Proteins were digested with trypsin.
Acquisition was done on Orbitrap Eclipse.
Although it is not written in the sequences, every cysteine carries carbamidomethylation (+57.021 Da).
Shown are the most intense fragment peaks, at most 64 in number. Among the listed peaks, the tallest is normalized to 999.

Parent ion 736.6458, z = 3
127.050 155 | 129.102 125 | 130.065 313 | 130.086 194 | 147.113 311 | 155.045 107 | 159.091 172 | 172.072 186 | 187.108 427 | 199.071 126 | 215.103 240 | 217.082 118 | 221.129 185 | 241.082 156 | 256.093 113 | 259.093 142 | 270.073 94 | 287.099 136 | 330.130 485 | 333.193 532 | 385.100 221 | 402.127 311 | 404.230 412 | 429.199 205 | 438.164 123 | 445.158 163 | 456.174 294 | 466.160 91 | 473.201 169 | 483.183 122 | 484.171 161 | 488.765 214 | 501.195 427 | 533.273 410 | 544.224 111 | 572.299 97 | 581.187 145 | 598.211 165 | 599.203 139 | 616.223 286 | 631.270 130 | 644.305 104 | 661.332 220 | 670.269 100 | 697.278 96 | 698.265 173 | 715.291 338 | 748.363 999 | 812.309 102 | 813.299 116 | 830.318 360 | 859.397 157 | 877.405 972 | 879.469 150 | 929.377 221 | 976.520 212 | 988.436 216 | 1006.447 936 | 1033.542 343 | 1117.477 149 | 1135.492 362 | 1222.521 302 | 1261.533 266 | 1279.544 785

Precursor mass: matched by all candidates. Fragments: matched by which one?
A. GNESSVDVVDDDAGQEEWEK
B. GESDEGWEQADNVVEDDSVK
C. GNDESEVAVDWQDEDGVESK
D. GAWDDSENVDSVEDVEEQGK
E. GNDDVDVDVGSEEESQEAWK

E, GNDDVDVDVGSEEESQEAWK.

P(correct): 99%
Fragment assignments:
| m/z | ion |
|---|---|
| 129.102 | y1-H2O |
| 130.086 | y1-NH3 |
| 147.113 | y1 |
| 155.045 | b2-NH3 |
| 159.091 | W immonium |
| 172.072 | b2 |
| 187.108 | DV-CO internal |
| 199.071 | SE-H2O internal |
| 215.103 | DV internal |
| 217.082 | SE internal |
| 241.082 | EE-H2O internal |
| 259.093 | EE internal |
| 270.073 | b3-NH3 |
| 287.099 | b3 |
| 330.130 | DDV internal |
| 333.193 | y2 |
| 385.100 | b4-NH3 |
| 402.127 | b4 |
| 404.230 | y3 |
| 429.199 | DVDV internal |
| 445.158 | DDVD internal |
| 473.201 | a5 |
| 483.183 | b5-H2O |
| 484.171 | b5-NH3 |
| 501.195 | b5 |
| 533.273 | y4 |
| 598.211 | b6-H2O |
| 616.223 | b6 |
| 631.270 | y11-H2O²⁺ |
| 644.305 | y5-NH3 |
| 661.332 | y5 |
| 697.278 | b7-H2O |
| 698.265 | b7-NH3 |
| 715.291 | b7 |
| 748.363 | y6 |
| 812.309 | b8-H2O |
| 830.318 | b8 |
| 859.397 | y7-H2O |
| 877.405 | y7 |
| 929.377 | b9 |
| 988.436 | y8-H2O |
| 1006.447 | y8 |
| 1117.477 | y9-H2O |
| 1135.492 | y9 |
| 1222.521 | y10 |
| 1261.533 | y11-H2O |
| 1279.544 | y11 |